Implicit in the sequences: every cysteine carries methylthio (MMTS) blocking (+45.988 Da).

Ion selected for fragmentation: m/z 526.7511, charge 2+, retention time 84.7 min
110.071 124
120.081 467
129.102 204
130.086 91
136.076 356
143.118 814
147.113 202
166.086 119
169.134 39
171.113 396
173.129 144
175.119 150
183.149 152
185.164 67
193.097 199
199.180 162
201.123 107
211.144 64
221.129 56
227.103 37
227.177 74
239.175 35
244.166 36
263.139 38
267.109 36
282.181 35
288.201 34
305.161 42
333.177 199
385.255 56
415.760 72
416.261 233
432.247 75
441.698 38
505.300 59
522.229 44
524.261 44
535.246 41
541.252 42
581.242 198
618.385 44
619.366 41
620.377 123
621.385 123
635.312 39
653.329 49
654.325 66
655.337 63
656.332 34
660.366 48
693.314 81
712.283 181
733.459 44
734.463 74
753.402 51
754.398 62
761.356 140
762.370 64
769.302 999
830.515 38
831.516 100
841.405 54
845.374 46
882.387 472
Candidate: GLLGMCVGEK
Match confidence: 99%
Mods: only the fixed ones
Formula: C43H77N11O13S3
Precursor mass error: +1.1 ppm
Backbone bonds with an ion: 7 of 9
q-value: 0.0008
Protein match: Peptidyl-prolyl cis-trans isomerase FKBP9 (Fkbp9, Q66H94)
Location: 209-218
Species: Rattus norvegicus
Order not shown by the fragments: G1-L2, G8-E9
Peak identities: 147.113 -> y1 +K, 333.177 -> y3 +GE, 432.247 -> y4 +V, 581.242 -> y5 +C, 712.283 -> y6 +M, 769.302 -> y7 +G, 882.387 -> y8 +L, 441.698 -> y8(2+), 171.113 -> b2 +GL, 129.102 -> y1-18, 130.086 -> y1-17, 143.118 -> a2, 199.180 -> int LL-28, 227.177 -> int LL

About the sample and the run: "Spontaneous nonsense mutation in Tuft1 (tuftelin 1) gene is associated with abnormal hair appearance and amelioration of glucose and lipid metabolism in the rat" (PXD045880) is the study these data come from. Sample source (organism): Rattus norvegicus. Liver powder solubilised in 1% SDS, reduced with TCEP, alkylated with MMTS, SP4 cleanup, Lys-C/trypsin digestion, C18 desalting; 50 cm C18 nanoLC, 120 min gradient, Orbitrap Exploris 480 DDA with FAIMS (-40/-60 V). Experimental condition: strain: BXH6 recombinant inbred; material: liver; genotype: wild type. Cleavage enzyme: trypsin. Which instrument and fragmentation? Orbitrap Exploris 480 and HCD.